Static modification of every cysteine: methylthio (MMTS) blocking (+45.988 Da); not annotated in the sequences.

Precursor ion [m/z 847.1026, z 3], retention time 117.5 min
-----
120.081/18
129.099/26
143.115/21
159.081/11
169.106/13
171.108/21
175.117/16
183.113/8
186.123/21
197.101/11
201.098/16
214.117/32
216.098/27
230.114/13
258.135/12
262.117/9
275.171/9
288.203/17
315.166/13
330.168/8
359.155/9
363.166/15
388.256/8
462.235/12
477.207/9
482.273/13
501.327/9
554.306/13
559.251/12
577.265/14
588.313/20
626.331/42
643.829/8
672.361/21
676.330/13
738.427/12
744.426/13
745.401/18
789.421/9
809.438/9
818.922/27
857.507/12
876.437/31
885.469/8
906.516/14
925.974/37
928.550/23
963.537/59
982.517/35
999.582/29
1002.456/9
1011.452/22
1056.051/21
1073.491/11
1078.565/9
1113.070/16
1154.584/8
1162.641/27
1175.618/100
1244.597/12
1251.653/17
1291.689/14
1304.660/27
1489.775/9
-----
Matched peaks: 175.117 [y1 +R]; 288.203 [y2 +I]; 554.306 [y4 +HE]; 738.427 [y6 +LA]; 906.516 [y8 +PA]; 963.537 [y9 +G]; 482.273 [y9++]; 1078.565 [y10 +D]; 1175.618 [y11 +P]; 588.313 [y11++]; 1304.660 [y12 +E]; 1489.775 [y14 +GK]; 818.922 [y15++ +F]; 876.437 [y16++ +D]; 925.974 [y17++ +V]; 982.517 [y18++ +L]; 1056.051 [y19++ +F]; 1113.070 [y20++ +N]; 214.117 [b2 +VN]; 315.166 [b3 +T]; 643.829 [y12-H2O++]; 1154.584 [y21-H2O++]; 559.251 [b5-NH3]; 186.123 [a2]; 216.098 [internal-NT]; 262.117 [internal-NF]; 363.166 [internal-TNF]; 462.235 [internal-FGKE]; 477.207 [internal-NTNF]; 120.081 [imm. F]
Ranking:
* VNTNFLVDFGKEPDGPALAHEIR - confident, 99%
Mods: none; Molecular formula: C114H175N31O35; Calculated monoisotopic mass: 2538.2867 Da; Precursor mass error: -0.3 ppm; Taxon: Gallus gallus; Precursor neutral mass: 2538.286 Da; Order not fixed by the main ion series: V1-N2, G10-K11, P16-A17, L18-A19, H20-E21
Probable second peptide in the scan: AVTGAEYAAINELIQK, charge 2, m/z 845.95; its peaks: 275.171 [y2]; 388.256 [y3]; 744.426 [y6]; 857.507 [y7]; 928.550 [y8]; 999.582 [y9]; 1162.641 [y10]; 1291.689 [y11]

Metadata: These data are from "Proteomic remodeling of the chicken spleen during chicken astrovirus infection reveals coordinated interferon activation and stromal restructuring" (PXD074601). Sample species: Gallus gallus. Recorded for this sample: strain: specific-pathogen-free White Leghorn; material: spleen; time: 4 days post-infection. The proteins were cleaved with trypsin. The experiment used Q Exactive as its mass spectrometer.